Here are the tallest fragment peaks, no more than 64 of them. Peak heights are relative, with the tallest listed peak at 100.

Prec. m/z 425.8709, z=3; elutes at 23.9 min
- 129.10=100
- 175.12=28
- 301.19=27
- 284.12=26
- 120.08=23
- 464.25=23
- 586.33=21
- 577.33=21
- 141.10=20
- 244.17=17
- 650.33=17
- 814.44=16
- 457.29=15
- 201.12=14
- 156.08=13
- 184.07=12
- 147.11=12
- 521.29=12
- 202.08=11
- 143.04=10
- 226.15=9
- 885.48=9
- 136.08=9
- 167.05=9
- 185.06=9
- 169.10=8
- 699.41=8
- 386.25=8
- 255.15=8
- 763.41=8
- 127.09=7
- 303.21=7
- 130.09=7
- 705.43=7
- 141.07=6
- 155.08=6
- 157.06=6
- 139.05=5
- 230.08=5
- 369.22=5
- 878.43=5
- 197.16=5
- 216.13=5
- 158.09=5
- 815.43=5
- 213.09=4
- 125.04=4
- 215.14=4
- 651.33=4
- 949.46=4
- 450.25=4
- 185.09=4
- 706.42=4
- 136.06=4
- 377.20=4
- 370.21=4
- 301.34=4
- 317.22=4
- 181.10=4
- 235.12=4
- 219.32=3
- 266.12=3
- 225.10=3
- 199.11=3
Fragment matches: 175.12 = y1 +R, 303.21 = y2 +K, 450.25 = y3 +M(ox), 521.29 = y4 +A, 650.33 = y5 +E, 763.41 = y6 +I, 230.08 = b2 +ND, 158.09 = y1-NH3, 457.29 = y4-CH4SO, 586.33 = y5-CH4SO, 699.41 = y6-CH4SO, 814.44 = y7-CH4SO, 885.48 = y8-CH4SO, 202.08 = a2
Top hit: NDPADIEAM(ox)KR - 99%
Mods: oxidation on M9 | Share of listed intensity explained: 24% | Backbone bonds with an ion: 7 of 10 | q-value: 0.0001 | Peptide ends: one end was not made by the enzyme

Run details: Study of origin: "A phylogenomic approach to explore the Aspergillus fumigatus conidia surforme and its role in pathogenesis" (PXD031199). Trypsin shaving of 1e9 conidia for 5 min at 37 C, filtered, acidified, dried; nanoLC (C18, 90 min gradient) on Q Exactive HF, Top15 DDA, positive mode. Sample details: material: conidial surface peptides (trypsin shaving); medium: potato dextrose agar. enzyme=trypsin. For these measurements the instrument was Q Exactive HF.